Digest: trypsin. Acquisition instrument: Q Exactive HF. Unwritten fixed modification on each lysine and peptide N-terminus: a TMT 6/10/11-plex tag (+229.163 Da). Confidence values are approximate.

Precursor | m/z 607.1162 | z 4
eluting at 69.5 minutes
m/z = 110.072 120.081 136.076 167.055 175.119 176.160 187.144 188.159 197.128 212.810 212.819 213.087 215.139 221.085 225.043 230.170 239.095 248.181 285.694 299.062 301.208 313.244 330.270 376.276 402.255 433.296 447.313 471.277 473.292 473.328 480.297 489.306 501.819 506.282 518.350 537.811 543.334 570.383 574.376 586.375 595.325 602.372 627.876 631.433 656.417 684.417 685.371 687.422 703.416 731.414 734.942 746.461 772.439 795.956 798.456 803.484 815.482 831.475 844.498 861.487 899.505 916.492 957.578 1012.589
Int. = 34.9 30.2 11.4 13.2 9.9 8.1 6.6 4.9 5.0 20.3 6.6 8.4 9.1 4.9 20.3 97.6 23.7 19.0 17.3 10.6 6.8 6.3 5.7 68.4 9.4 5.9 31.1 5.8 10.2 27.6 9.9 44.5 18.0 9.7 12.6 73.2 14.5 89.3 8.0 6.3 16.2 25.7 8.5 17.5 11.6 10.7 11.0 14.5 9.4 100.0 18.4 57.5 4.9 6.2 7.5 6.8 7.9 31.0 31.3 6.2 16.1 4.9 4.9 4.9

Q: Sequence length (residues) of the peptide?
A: 16 amino acid residues.

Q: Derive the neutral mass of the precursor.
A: 2424.436 Da. Working: subtract the proton mass 1.00728 from the m/z, then multiply by 4.

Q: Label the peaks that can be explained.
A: 376.28 y1 +K; 473.33 y2 +P; 570.38 y3 +P; 285.69 y3(2+); 627.88 y7(2+); 684.42 y8(2+) +L; 734.94 y9(2+) +T; 402.26 b2 +TA; 602.37 b4 +SI; 731.41 b5 +E; 844.50 b6 +I; 957.58 b7 +I; 471.28 b3-H2O; 574.38 a4; 703.42 a5; 586.38 internal LDK; 685.37 internal DKPD; 687.42 internal TLDK; 230.17 whole tag

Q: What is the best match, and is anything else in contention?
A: TASIEIITLDKPDPPK
Confidence in the match: confident

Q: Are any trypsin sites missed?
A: No.